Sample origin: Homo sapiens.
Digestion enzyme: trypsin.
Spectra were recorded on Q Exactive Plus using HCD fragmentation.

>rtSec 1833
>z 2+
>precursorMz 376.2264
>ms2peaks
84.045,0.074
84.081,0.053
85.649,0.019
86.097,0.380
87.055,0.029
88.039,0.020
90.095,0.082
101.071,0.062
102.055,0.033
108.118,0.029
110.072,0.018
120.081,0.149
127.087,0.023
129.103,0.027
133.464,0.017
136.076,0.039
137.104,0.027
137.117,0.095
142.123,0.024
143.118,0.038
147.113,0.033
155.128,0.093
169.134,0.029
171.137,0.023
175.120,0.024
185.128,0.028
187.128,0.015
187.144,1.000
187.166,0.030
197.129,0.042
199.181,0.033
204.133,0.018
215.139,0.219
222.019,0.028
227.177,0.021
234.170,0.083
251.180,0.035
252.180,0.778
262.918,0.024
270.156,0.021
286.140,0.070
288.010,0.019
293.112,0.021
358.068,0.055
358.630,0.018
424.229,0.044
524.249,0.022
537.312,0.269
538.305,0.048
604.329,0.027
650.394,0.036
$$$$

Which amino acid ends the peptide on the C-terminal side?
Residue: lysine (K).

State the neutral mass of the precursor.
750.438 Da. Working: subtract the proton mass 1.00728 from the m/z, then multiply by 2.

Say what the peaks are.
y1 +K[+8.0142] 155.128, y2 +P 252.180, y4 +GD 424.229, y5 +L 537.312, y6 +L 650.394, b2 +TL 215.139, y1-18 137.117, y2-18 234.170, b2-18 197.129, a2 187.144, internal LL-28 199.181, internal LL 227.177, internal LGD 286.140, Imm-L/I 86.097, Imm-D 88.039

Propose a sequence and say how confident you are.
TLLGDPK[+8.0142]
Posterior probability: 0.99
Close rivals: none

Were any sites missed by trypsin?
No, none.

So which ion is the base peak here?
m/z 187.144 is assigned as a2, that is, the first 2 residues (TL), charge 1+, minus CO.